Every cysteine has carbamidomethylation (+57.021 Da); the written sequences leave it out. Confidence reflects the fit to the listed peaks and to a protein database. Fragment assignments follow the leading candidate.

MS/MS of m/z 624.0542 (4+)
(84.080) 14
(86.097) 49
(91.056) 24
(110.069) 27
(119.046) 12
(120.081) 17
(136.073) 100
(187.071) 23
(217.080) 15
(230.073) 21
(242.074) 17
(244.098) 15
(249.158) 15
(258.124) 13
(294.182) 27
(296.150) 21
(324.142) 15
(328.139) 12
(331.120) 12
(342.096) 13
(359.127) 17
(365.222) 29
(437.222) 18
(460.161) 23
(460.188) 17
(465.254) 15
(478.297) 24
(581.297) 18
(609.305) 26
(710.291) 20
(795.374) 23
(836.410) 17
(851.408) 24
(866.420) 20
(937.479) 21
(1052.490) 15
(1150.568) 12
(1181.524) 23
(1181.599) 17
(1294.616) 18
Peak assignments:
294.182 y2
365.222 y3
478.297 y4
836.410 y7
937.479 y8
609.305 b6
795.374 b7
866.420 b8
1052.490 b10
1181.524 b11
1294.616 b12
1181.599 y10-H2O
242.074 b3-H2O
296.150 b6-H2O^2
187.071 internal-EG
258.124 internal-WA
84.080 imm. K-NH3
86.097 imm. L/I
110.069 imm. H
120.081 imm. F
136.073 imm. Y
Interpretation: GSDVLHWAEGELYVTDNEIAFK, very high, 99%
Calculated monoisotopic mass: 2492.1860 Da; Measured neutral mass: 2492.188 Da

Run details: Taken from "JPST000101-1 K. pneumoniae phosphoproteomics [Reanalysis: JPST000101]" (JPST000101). The analysed material came from Klebsiella pneumoniae. Sample conditions: extract: phosphopeptide enrichment. Digestion was done with trypsin. The mass spectrometer used for acquisition was TripleTOF 5600.